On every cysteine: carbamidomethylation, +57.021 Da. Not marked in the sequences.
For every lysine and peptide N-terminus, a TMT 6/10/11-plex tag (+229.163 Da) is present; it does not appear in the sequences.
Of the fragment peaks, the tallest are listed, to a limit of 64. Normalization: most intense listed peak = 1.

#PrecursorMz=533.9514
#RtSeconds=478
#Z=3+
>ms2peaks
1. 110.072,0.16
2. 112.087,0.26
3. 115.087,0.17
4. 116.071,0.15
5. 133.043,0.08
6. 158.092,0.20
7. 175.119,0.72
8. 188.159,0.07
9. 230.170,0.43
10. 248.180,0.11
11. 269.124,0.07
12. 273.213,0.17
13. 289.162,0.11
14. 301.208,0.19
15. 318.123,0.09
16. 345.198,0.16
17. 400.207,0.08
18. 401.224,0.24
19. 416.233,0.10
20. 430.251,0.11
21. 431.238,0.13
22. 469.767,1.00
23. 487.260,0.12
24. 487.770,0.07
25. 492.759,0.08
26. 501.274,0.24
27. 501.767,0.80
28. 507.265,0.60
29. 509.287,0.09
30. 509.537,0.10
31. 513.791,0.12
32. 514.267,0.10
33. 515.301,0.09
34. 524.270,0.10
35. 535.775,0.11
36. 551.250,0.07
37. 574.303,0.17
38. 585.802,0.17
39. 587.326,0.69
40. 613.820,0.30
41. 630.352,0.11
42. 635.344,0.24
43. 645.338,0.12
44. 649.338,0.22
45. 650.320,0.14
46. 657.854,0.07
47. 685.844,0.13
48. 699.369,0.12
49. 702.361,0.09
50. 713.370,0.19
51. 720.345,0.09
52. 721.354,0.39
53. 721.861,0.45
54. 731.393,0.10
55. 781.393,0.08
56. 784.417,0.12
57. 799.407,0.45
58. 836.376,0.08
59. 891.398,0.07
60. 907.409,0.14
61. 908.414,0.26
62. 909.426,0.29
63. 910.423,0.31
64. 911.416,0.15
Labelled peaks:
  112.087 imm R-NH3
  158.092 y1-NH3+
  175.119 y1+
  230.170 tag ion
  273.213 a1+
  301.208 b1+
  400.207 y8++
  401.224 b6++
  430.251 b2+
  431.238 y4+
  507.265 b8++
  535.775 b9++
  574.303 b4+
  585.802 y12++
  587.326 y6+
  613.820 b11++
  645.338 b5+
  649.338 b12++
  650.320 y13++
  702.361 y7+
  713.370 b13++
  784.417 b6-NH3+
  799.407 y8+
Best hit: AEGSARPN(+0.98)GVGAQR - 99%
Theoretical neutral mass: 1598.8328 Da
Matched intensity: 45%
Cleavages seen: 12 of 13
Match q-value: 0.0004
From protein: Scavenger receptor class F member 2 (SCARF2, A0A8V0X4J5)
Protein positions: 862-875
Protein's organism: Gallus gallus
Measured neutral mass: 1598.832 Da
Order not shown by the fragments: G3-S4

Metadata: The sample was prepared from Gallus gallus. Digestion of the proteins employed trypsin. Fragment spectra were generated by HCD and measured on Q Exactive Plus.